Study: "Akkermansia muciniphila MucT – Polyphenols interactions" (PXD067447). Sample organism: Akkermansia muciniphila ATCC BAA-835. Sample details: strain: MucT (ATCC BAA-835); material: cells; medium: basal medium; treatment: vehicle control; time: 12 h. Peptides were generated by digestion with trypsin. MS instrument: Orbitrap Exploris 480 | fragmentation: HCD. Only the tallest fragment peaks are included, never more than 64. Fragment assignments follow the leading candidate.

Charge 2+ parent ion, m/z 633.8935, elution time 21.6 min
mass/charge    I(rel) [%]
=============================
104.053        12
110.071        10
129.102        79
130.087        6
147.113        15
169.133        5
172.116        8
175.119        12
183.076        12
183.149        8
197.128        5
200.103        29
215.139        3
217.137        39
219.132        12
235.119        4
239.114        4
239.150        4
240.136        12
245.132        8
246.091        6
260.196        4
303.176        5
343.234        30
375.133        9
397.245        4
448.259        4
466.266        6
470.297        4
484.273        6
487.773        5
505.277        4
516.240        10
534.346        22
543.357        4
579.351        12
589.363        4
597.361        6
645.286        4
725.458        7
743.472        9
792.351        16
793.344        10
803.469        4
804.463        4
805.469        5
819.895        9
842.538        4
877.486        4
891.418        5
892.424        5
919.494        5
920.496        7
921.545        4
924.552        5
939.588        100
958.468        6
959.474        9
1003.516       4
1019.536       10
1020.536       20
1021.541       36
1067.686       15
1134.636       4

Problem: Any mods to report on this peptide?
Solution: No, there is none to report.

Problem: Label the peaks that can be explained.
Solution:
- 147.113: y1 +K
- 343.234: y3 +PV
- 743.472: y7
- 842.538: y8 +V
- 939.588: y9 +P
- 470.297: y9(2+)
- 1067.686: y10 +K
- 534.346: y10(2+)
- 200.103: b2 +AQ
- 924.552: b9
- 129.102: y1-H2O
- 130.087: y1-NH3
- 725.458: y7-H2O
- 183.076: b2-NH3
- 397.245: int(PVSL)
- 597.361: int(PVSLSI)

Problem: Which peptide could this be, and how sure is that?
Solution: AQKPVSLSIPVK
Certainty: 99%
Other possibilities: none found

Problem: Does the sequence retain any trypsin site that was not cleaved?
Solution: No missed cleavages.